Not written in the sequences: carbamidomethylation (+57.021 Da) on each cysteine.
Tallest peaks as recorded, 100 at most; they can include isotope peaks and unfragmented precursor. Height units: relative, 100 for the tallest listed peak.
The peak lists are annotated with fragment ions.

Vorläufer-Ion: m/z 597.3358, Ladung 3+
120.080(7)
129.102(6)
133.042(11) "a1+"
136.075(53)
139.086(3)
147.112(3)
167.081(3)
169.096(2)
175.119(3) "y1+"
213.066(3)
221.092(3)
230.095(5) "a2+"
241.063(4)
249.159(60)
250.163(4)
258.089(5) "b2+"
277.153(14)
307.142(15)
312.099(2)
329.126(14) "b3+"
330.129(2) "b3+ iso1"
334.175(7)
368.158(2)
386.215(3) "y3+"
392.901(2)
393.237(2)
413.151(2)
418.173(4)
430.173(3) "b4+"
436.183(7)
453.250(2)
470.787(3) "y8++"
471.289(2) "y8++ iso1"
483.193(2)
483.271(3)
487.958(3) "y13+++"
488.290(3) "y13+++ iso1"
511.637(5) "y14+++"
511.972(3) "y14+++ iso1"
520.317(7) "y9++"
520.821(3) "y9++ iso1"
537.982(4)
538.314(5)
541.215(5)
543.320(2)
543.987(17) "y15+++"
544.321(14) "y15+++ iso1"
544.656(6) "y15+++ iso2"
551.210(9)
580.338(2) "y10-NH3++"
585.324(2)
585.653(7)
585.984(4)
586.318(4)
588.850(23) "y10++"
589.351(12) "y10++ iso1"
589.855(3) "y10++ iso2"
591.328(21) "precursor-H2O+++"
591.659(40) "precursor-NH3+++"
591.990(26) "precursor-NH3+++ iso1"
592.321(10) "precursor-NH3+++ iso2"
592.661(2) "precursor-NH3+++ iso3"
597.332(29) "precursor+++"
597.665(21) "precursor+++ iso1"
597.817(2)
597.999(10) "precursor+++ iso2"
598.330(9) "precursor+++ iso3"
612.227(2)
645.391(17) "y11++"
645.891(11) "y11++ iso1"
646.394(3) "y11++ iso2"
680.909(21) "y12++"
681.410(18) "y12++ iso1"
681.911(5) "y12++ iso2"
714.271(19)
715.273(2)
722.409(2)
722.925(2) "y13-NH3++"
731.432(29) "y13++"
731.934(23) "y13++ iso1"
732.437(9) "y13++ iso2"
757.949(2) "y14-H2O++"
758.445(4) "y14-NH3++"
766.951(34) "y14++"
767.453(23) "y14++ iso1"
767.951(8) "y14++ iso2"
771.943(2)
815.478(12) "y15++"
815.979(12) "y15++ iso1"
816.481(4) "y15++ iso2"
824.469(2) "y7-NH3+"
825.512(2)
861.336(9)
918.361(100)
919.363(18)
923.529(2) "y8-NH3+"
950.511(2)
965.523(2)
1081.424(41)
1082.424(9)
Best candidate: CPATAIHVVSVLRPNR
How sure: near certain, 99%
Competing matches: none found
Modified residues: only the fixed ones
Cleavages seen: 10 of 15
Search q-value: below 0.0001
Protein: Protein sepa-1 (sepa-1, G5EC37)
Location: 24-39
Organism: Caenorhabditis elegans
Measured neutral mass: 1788.986 Da

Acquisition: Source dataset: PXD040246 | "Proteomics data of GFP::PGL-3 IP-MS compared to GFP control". The sample was obtained from Caenorhabditis elegans. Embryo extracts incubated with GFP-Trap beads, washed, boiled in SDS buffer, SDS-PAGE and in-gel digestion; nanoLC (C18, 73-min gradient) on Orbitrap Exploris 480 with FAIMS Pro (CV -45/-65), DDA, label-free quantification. Sample details: material: embryos; treatment: heat stress (26 °C); extract: GFP-Trap immunoprecipitation. The digest was prepared with trypsin. Spectra were acquired by HCD fragmentation; the instrument was Orbitrap Exploris 480.